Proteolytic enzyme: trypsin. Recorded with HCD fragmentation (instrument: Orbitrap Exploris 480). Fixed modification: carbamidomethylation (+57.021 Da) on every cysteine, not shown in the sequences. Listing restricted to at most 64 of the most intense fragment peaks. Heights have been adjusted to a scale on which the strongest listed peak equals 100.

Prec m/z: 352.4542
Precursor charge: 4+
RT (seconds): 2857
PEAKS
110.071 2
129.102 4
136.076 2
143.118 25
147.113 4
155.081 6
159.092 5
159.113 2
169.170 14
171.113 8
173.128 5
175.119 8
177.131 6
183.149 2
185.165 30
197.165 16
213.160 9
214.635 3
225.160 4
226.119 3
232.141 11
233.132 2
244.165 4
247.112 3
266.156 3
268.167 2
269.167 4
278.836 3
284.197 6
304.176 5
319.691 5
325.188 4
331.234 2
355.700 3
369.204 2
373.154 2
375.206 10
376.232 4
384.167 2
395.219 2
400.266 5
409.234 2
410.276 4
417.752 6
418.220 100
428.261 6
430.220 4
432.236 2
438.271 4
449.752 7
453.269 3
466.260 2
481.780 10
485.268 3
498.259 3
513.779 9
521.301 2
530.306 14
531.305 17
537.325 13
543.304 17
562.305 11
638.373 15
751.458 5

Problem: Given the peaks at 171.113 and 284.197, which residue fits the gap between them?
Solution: The gap comes to 113.084. The residue that fits is leucine or isoleucine (L/I), residue mass 113.084.

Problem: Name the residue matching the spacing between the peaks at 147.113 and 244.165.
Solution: Peak-to-peak difference 97.052; matches proline (P), residue mass 97.053.

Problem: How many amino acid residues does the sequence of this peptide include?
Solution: Residue count: 13.

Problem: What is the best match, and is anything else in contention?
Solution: IGLPGAM[+15.9949]LTHRPK
ID confidence: very strong

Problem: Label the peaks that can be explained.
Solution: y1 = 147.113, y2 = 244.165, y3 = 400.266, y4 = 537.325, y4++ = 269.167, y5 = 638.373, y5++ = 319.691, y6 = 751.458, y6++ = 376.232, y7++ = 449.752, y8++ = 485.268, y9++ = 513.779, y10++ = 562.305, y10+++ = 375.206, b2 = 171.113, b3 = 284.197, b5 = 438.271, y1-H2O = 129.102, y7-CH4SO++ = 417.752, y8-CH4SO++ = 453.269, y9-CH4SO++ = 481.780, y10-CH4SO++ = 530.306, a2 = 143.118, a5 = 410.276, PGA internal = 226.119, GLP internal = 268.167, GLPG internal = 325.188, PGAM[+15.9949] internal = 373.154, immonium H = 110.071